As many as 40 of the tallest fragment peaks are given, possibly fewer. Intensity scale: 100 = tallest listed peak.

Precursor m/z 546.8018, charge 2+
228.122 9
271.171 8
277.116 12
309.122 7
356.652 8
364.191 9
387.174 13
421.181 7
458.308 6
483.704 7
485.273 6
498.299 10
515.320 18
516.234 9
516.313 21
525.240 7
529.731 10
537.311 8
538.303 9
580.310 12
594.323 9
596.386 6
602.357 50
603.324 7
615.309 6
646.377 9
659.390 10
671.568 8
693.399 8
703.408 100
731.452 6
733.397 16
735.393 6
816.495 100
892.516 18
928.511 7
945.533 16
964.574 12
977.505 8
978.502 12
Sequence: FEITSLNLR (prob. 0.99)
PTMs: none | Elemental formula: C49H81N13O15 | Calculated mass: 1091.5975 Da | Intensity explained: 53% | Cleavages seen: 5 of 8 | Neutral mass: 1091.589 Da
Assigned peaks:
271.171 → y2-NH3
277.116 → b2
498.299 → y4-NH3
515.320 → y4
602.357 → y5
703.408 → y6
816.495 → y7
928.511 → y8-NH3
945.533 → y8

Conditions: Taxon: Mus musculus. Conditions of this sample: material: sperm from caudal epididymis; time: 8 weeks old; multiplexed genotypes: Tmem232 knockout and wild type. Proteolysis: trypsin. Instrument of acquisition: timsTOF Pro. Multiply charged fragments may be listed at their singly charged m/z, since the data were charge-deconvoluted.